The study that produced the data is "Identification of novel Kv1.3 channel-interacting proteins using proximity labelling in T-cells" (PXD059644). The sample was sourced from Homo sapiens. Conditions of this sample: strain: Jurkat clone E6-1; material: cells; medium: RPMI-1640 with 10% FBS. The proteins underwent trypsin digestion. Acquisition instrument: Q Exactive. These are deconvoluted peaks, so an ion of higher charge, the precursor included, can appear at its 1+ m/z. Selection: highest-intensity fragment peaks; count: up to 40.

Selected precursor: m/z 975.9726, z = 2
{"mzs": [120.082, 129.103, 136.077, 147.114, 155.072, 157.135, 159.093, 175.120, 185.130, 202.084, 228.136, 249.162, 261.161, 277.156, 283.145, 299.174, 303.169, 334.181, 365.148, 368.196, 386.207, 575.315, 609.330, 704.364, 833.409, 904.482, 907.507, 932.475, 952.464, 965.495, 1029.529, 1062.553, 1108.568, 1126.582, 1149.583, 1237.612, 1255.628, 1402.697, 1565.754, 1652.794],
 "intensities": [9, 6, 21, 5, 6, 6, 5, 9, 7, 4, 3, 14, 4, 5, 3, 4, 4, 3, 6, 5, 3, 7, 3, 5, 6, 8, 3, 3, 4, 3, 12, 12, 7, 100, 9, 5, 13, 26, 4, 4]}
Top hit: ALNSYFEPPVEESALER
Match confidence: firm
Also possible: none close
Calculated mass: 1949.9371 Da
Matched intensity: 74%
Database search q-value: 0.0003
Source protein: Tyrosyl-DNA phosphodiesterase 2 (TDP2, O95551)
Residues: 57-73
Stretches of unproven order: A1-L2, S13-E16
Peak assignments:
- 120.082: imm. F
- 136.077: imm. Y
- 157.135: a2+
- 175.120: y1+
- 185.130: b2+
- 202.084: int(NS)
- 228.136: int(LN)
- 299.174: b3+
- 365.148: int(NSY)
- 368.196: b4-H2O+
- 386.207: b4+
- 575.315: y5+
- 704.364: y6+
- 833.409: y7+
- 932.475: y8+
- 1029.529: y9+
- 1108.568: y10-H2O+
- 1126.582: y10+
- 1237.612: y11-H2O+
- 1255.628: y11+
- 1402.697: y12+
- 1565.754: y13+
- 1652.794: y14+